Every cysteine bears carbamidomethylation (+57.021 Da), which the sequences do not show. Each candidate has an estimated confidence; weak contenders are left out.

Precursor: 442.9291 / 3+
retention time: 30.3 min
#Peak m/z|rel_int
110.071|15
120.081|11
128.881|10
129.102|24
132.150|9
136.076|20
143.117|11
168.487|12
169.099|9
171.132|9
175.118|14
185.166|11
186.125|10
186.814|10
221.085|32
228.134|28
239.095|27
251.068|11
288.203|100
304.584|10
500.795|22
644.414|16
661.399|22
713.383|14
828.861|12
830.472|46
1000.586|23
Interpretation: INVGIGEIKDIR 0.99
Modified residues: none
Formula: C58H103N17O18
Precursor mass error: -0.9 ppm
Cleavages seen: 6 of 11
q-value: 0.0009
Protein match: Protein wntless homolog (WLS, Q5T9L3)
Protein positions: 209-220
Species: Homo sapiens
Neutral mass: 1325.765 Da
Order taken from the database: I1-N2, G4-I5, G6-E7, I8-D10
Annotated peaks: 175.118 -> y1; 228.134 -> b2; 288.203 -> y2; 500.795 -> y9²⁺; 644.414 -> y5; 830.472 -> y7; 1000.586 -> y9

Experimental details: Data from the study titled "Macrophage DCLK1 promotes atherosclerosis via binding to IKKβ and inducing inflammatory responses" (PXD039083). In terms of species, the sample is from Homo sapiens. The study asks how macrophage DCLK1 promotes atherosclerosis. Proteins binding DCLK1 were identified by anti-Flag co-immunoprecipitation from 293T cells transfected with Flag-DCLK1, with IgG as negative control, followed by LC-MS/MS. Recorded for this sample: strain: HEK293T; material: cell lysate immunoprecipitate; genotype: Flag-DCLK1 overexpression; extract: co-immunoprecipitation. Enzymatic digestion was performed using trypsin. Fragment spectra were generated by HCD and measured on Q Exactive Plus.